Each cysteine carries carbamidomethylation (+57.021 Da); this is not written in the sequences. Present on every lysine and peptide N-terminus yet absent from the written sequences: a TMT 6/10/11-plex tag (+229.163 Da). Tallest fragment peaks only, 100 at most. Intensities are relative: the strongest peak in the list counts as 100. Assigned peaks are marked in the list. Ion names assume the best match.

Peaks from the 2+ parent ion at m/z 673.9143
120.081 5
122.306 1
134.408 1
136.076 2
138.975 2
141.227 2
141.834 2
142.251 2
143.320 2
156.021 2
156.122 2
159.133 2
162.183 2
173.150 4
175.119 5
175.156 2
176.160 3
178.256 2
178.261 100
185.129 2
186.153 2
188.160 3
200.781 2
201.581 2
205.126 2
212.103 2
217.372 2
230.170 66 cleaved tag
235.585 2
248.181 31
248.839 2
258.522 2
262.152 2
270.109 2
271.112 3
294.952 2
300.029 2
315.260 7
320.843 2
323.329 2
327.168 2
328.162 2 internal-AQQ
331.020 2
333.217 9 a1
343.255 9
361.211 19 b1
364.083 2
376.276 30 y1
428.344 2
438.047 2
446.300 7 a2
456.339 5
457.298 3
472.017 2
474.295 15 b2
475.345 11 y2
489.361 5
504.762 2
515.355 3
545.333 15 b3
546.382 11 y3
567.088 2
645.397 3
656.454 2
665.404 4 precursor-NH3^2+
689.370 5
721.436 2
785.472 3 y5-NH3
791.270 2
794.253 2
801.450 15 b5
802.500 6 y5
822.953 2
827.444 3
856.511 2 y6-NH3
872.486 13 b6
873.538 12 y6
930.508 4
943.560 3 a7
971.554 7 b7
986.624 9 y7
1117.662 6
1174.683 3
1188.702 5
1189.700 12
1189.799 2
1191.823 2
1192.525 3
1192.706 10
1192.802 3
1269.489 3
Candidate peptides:
#1 MLAQQAVK, 0.99
Modified residues: only the fixed ones; Formula: C54[13C]8H109N13[15N]2O15S; Theoretical neutral mass: 1345.8157 Da; Backbone bonds with an ion: 6 of 7; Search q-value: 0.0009; Measured neutral mass: 1345.814 Da

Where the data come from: Species sampled: Cricetulus griseus. The peptides result from digestion with trypsin. Recorded with HCD fragmentation (instrument: Orbitrap Fusion Lumos).